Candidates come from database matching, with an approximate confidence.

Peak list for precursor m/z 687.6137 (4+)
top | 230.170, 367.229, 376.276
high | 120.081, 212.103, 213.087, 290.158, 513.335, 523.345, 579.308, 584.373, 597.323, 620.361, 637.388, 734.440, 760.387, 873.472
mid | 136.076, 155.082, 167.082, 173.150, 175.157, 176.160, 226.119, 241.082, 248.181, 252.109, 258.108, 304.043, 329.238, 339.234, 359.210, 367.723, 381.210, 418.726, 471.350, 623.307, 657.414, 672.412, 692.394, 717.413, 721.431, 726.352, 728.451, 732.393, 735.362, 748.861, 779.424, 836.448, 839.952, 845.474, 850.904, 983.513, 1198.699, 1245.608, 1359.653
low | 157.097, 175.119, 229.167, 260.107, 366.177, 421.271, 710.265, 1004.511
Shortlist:
#1 [TMT6plex]-HPDLSGFFDNHFGLISPNFK[TMT6plex]	secure
PTMs: a TMT 6/10/11-plex tag on the N-terminus and a TMT 6/10/11-plex tag on K20
Formula: C124[13C]8H189N29[15N]2O33
Theoretical neutral mass: 2746.4273 Da
Share of listed intensity explained: 61%
Cleavages seen: 14 of 19
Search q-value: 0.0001
Order not fixed by the main ion series: P2-D3, F8-D9, F12-G13, L14-S16
Interpreted peaks:
ion	m/z
cleaved tag	230.170
y1	376.276
b1	367.229
imm. F	120.081
y2	523.345
b3^2	290.158
y3	637.388
b3	579.308
internal-PD	213.087
y3-NH3	620.361
y4	734.440
internal-PN	212.103
a1	339.234
b11^2	748.861
y4^2	367.723
b13^2	850.904
b10	1359.653
b9	1245.608
y4-NH3	717.413
b6	836.448
b5-H2O^2	381.210
b7	983.513
internal-NH	252.109
y4-NH3^2	359.210
b5	779.424
b9^2	623.307
b6^2	418.726
b4	692.394

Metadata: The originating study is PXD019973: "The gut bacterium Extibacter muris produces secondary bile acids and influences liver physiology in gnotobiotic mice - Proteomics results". Source organism: Mus musculus. Conditions of this sample: material: liver. Proteolytic enzyme: trypsin. Instrument: Q Exactive HF.